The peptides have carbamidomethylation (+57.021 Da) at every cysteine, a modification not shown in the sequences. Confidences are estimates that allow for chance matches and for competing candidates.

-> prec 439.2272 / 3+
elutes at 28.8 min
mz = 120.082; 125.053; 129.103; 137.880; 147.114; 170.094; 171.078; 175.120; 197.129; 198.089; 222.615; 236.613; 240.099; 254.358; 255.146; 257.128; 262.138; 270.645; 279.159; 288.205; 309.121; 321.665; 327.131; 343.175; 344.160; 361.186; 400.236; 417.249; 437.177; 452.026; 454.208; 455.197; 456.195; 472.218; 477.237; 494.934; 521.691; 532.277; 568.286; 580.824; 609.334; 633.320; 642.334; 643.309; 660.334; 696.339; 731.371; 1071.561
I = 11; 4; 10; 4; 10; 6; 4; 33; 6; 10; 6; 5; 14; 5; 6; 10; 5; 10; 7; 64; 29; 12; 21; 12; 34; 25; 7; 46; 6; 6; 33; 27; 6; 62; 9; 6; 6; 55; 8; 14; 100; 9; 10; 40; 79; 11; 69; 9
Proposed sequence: QSQQIAQDELR
Reliability: 99%
PTMs: none | Chemical formula: C53H90N18O21 | Precursor error: +5.3 ppm | Explained intensity: 58% | Cleavages seen: 8 of 10 | From protein: Vacuolar protein sorting-associated protein 11 homolog (VPS11, Q9H270) | Residues: 782-792
Marked peaks: {"y1+": 175.120, "y2+": 288.205, "y3+": 417.249, "y4+": 532.277, "y5+": 660.334, "y6+": 731.371, "b3+": 344.160, "b4+": 472.218, "y5-NH3+": 643.309, "y5-H2O++": 321.665, "b2-H2O+": 198.089, "b3-NH3+": 327.131, "b4-H2O+": 454.208, "QQ internal": 257.128}

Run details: The sample is from Homo sapiens. The digestion used trypsin. Acquired with HCD fragmentation.